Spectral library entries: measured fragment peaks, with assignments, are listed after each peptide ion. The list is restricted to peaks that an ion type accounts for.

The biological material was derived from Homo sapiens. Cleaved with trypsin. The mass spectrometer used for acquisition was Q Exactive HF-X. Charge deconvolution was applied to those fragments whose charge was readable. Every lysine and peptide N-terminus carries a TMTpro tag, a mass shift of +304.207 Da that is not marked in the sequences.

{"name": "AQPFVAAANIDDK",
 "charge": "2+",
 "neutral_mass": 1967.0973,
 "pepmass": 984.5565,
 "data": [[217.134, 48, "internal-PF-CO"], [245.128, 77, "internal-PF"], [305.214, 225, "intact tag"], [344.197, 75, "internal-PFV"], [348.256, 173, "a1"], [376.252, 686, "b1"], [415.234, 70, "internal-PFVA"], [451.320, 448, "y1"], [476.316, 193, "a2"], [486.271, 54, "internal-PFVAA"], [504.311, 999, "b2"], [557.308, 44, "internal-PFVAAA"], [566.348, 325, "y2"], [601.365, 30, "b3"], [681.375, 207, "y3"], [720.438, 149, "a4"], [748.433, 321, "b4"], [794.459, 126, "y4"], [819.506, 116, "a5"], [847.501, 289, "b5"], [908.502, 175, "y5"], [918.538, 224, "b6"], [979.539, 189, "y6"], [989.576, 148, "b7"], [1050.576, 188, "y7"], [1060.613, 90, "b8"], [1121.614, 248, "y8"], [1174.657, 84, "b9"], [1220.681, 88, "y9"], [1287.741, 40, "b10"], [1367.753, 38, "y10"], [1402.763, 45, "b11"], [1446.785, 42, "y11-H2O"], [1464.803, 243, "y11"], [1517.795, 58, "b12"], [1968.108, 186, "prec"]]}
Estimated confidence: 0.99